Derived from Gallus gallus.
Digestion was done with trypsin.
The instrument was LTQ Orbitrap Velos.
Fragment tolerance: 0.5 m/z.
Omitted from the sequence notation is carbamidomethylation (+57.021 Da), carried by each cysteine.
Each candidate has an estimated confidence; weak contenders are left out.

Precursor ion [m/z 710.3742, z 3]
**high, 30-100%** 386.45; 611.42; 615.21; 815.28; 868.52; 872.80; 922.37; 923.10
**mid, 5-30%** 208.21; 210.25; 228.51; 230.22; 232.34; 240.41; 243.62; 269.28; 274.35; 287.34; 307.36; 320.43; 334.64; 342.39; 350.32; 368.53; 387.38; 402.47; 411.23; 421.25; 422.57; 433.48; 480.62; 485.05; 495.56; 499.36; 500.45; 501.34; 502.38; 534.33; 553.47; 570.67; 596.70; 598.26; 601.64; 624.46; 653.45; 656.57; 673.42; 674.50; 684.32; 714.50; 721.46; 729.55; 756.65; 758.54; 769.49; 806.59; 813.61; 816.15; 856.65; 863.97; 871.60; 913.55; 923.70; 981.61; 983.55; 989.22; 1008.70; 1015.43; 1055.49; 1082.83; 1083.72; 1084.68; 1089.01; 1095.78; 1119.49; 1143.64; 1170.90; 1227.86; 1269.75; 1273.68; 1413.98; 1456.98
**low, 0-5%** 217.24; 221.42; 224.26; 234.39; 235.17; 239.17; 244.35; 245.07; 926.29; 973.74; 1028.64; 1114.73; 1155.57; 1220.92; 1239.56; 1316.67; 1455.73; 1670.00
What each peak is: b3-H2O = 269.28; b3 = 287.34; b4 = 386.45; b4 M+1 = 387.38; b5 = 501.34; b6-NH3 or y4-H2O = 598.26; y16+++ or b6 = 615.21; y5 = 673.42; y14++ = 815.28; b8 = 856.65; y15++ = 872.80; y16++ = 922.37; b11 = 1143.64; y11 = 1273.68; b14 = 1456.98
First choice: TGKVDNIQASELAEGVWRR (prob. 0.99)
Modified residues: none | Molecular formula: C91H149N29O30 | Precursor mass error: -0.8 ppm | Share of listed intensity explained: 31% | Bonds covered: 6 of 18 | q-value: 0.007 | Protein match: FACT complex subunit SSRP1 (SSRP1, Q04678) | Order taken from the database: T1-K3, N6-Q8, A9-E11, L12-E14, G15-R19